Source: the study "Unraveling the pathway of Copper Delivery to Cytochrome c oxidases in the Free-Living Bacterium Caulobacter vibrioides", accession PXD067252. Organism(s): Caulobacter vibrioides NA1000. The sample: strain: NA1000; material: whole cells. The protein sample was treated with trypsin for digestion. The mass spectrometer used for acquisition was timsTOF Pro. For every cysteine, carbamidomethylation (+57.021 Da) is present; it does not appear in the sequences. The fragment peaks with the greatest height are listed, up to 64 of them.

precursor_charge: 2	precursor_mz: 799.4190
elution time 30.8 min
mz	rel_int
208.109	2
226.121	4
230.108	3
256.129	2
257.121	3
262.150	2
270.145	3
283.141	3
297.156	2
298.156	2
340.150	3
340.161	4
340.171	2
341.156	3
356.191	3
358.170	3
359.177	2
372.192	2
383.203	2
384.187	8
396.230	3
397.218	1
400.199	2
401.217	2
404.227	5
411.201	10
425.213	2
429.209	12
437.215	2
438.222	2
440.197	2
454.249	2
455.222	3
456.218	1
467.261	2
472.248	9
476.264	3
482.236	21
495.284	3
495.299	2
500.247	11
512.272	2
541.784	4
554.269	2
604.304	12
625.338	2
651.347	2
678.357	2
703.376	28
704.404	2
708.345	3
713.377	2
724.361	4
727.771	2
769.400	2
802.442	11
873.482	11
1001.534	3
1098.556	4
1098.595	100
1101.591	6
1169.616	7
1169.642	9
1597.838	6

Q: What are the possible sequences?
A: ATAGGAAPQAVVEAAASR (0.99)

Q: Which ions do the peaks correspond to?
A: y11 at 1098.60 | y7 at 703.38 | b7-H2O at 482.24 | y6 at 604.30 | b6 at 429.21 | y9 at 873.48 | b7 at 500.25 | y8 at 802.44 | b6-H2O at 411.20 | a7 at 472.25 | y12 at 1169.62 | parent at 1597.84 | y4 at 404.23 | b5-H2O at 340.16 | b3-H2O at 226.12 | b5 at 358.17 | y10 at 1001.53 | b4-H2O at 283.14 | y2 at 262.15 | a6 at 401.22 | y16^2 at 713.38 | internal APQ at 297.16